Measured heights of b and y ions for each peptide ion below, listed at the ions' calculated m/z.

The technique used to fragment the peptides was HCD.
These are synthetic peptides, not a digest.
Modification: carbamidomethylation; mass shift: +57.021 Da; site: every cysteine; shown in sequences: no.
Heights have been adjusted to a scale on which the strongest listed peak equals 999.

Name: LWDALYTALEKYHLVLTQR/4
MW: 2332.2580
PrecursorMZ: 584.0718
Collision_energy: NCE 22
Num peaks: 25
300.171 218 b2
365.235 6 y6 2+
404.225 9 y3
415.198 37 b3
486.235 14 b4
490.952 9 y12 3+
517.309 31 y4
524.635 17 y13 3+
535.608 9 b13 3+
573.303 19 b14 3+
578.989 51 y14 3+
599.319 12 b5
606.326 14 b15 3+
616.378 29 y5
616.684 46 y15 3+
640.363 110 y16 3+
643.864 9 y10 2+
678.705 999 y17 3+
700.406 24 y11 2+
734.380 15 b12 2+
735.925 27 y12 2+
740.732 273 y18 3+
786.449 35 y13 2+
802.909 15 b13 2+
867.981 24 y14 2+

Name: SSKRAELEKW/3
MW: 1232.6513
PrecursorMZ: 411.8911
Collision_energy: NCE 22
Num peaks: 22
175.071 171 b2
205.097 467 y1
230.137 47 b4 2+
265.656 23 b5 2+
288.163 17 y4 2+
303.166 9 b3
330.177 125 b6 2+
333.192 80 y2
386.719 87 b7 2+
388.203 21 y6 2+
451.241 156 b8 2+
459.267 10 b4
462.235 52 y3
466.253 129 y7 2+
515.288 999 b9 2+
530.301 693 y8 2+
530.305 693 b5
573.817 285 y9 2+
575.319 66 y4
704.361 10 y5
772.431 47 b7
901.474 207 b8

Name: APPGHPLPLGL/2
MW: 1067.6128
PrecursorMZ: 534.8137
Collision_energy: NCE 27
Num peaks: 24
132.102 71 y1
169.097 337 b2
189.123 190 y2
266.150 9 b3
302.207 21 y3
323.171 4 b4
335.687 24 b7 2+
384.214 94 b8 2+
399.260 341 y4
440.756 84 b9 2+
450.769 43 y9 2+
460.230 103 b5
469.266 65 b10 2+
499.295 369 y10 2+
557.283 7 b6
609.397 101 y6
670.367 325 b7
746.456 17 y7
767.420 17 b8
803.477 39 y8
880.504 203 b9
900.530 999 y9
937.525 97 b10
997.583 25 y10

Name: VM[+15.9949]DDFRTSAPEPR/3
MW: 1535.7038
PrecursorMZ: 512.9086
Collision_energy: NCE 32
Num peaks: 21
175.119 65 y1
247.111 79 b2
249.637 100 y4 2+
272.172 999 y2
362.138 22 b3
401.214 8 y3
441.195 5 b7 2+
457.246 21 y8 2+
477.165 32 b4
484.711 18 b8 2+
498.267 196 y4
520.229 16 b9 2+
530.780 837 y9 2+
569.304 44 y5
588.294 215 y10 2+
645.807 963 y11 2+
656.336 48 y6
719.325 803 y12 2+
757.384 65 y7
968.414 6 b8
1039.451 31 b9

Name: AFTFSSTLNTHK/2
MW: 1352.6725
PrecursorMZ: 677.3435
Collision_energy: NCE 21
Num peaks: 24
147.113 63 y1
219.113 245 b2
284.172 57 y2
320.160 279 b3
385.219 62 y3
444.233 20 y8 2+
467.229 37 b4
499.262 113 y4
517.767 229 y9 2+
554.261 61 b5
568.291 999 y10 2+
612.346 97 y5
641.293 17 b6
641.825 121 y11 2+
713.394 132 y6
742.341 13 b7
800.426 311 y7
855.425 15 b8
887.458 550 y8
969.468 16 b9
1034.526 323 y9
1070.515 26 b10
1135.574 289 y10
1207.574 58 b11

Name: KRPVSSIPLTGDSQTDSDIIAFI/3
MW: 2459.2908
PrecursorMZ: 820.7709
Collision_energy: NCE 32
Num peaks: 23
132.102 224 y1
279.170 729 y2
285.203 46 b2
350.207 52 y3
384.740 96 b7 2+
433.266 32 b8 2+
481.325 25 b4
489.808 55 b9 2+
540.332 46 b10 2+
626.356 43 b12 2+
655.389 46 b6
669.872 34 b13 2+
733.902 64 b14 2+
768.473 391 b7
784.426 76 b15 2+
841.939 125 b16 2+
885.455 44 b17 2+
942.969 999 b18 2+
978.609 33 b9
999.511 563 b19 2+
1056.053 189 b20 2+
1091.571 223 b21 2+
1251.706 33 b12

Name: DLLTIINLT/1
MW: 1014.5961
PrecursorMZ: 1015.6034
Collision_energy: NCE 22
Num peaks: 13
229.118 6 b2
233.150 4 y2
342.202 21 b3
347.193 12 y3
443.250 96 b4
460.277 57 y4
556.334 322 b5
573.361 58 y5
669.418 452 b6
674.408 57 y6
783.461 328 b7
787.492 38 y7
896.545 999 b8

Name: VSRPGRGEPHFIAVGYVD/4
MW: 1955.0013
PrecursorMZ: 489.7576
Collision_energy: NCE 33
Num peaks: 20
134.045 423 y1
233.113 84 y2
327.196 20 b6 2+
343.209 17 b3
358.525 54 b10 3+
407.548 249 b11 3+
420.228 26 b8 2+
445.242 187 b12 3+
468.921 399 b13 3+
501.944 29 b14 3+
520.951 77 b15 3+
537.284 283 b10 2+
610.818 255 b11 2+
653.384 43 b6
667.360 122 b12 2+
702.878 301 b13 2+
752.413 108 b14 2+
780.923 999 b15 2+
839.448 23 b8
862.455 140 b16 2+

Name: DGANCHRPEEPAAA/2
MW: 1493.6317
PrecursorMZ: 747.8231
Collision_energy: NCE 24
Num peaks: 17
329.182 264 y4
458.225 35 y5
583.736 90 b10 2+
626.280 80 y11 2+
632.262 57 b11 2+
655.225 49 b6
661.799 44 y12 2+
667.781 454 b12 2+
684.320 147 y7
690.310 459 y13 2+
703.299 999 b13 2+
811.326 172 b7
840.421 68 y8
977.480 61 y9
1037.422 47 b9
1137.511 32 y10
1166.464 175 b10

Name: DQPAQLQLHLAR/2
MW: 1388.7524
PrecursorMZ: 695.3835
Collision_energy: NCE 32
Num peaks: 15
175.119 184 y1
244.093 501 b2
246.156 112 y2
341.146 51 b3
359.240 110 y3
489.796 66 y8 2+
496.299 314 y4
525.314 110 y9 2+
573.841 999 y10 2+
609.383 284 y5
737.442 396 y6
850.526 451 y7
978.584 330 y8
1049.621 214 y9
1146.674 925 y10

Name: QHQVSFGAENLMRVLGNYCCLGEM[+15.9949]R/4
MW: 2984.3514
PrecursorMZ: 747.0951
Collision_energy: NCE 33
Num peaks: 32
175.119 213 y1
266.125 271 b2
322.154 179 y2
391.170 65 y6 2+
392.690 39 b7 2+
394.183 213 b3
428.209 69 b8 2+
451.197 84 y3
471.186 95 y7 2+
492.730 54 b9 2+
493.252 123 b4
500.246 38 b13 3+
508.218 999 y4
549.752 49 b10 2+
552.717 44 y8 2+
580.284 79 b5
606.294 61 b11 2+
621.302 496 y5
727.352 76 b6
749.865 54 b13 2+
781.333 569 y6
784.374 93 b7
799.399 137 b14 2+
855.411 125 b8
884.452 154 b16 2+
887.896 116 y14 2+
941.364 144 y7
941.473 126 b17 2+
944.438 59 y15 2+
984.453 59 b9
1001.460 89 y16 2+
1023.005 95 b18 2+

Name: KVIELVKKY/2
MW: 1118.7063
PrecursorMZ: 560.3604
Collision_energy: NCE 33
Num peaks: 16
182.081 226 y1
228.171 612 b2
310.176 757 y2
341.255 243 b3
438.271 561 y3
446.779 114 y7 2+
469.823 479 b8 2+
496.313 92 y8 2+
537.340 186 y4
583.381 314 b5
650.424 239 y5
682.450 436 b6
779.466 320 y6
810.545 391 b7
892.550 999 y7
991.619 380 y8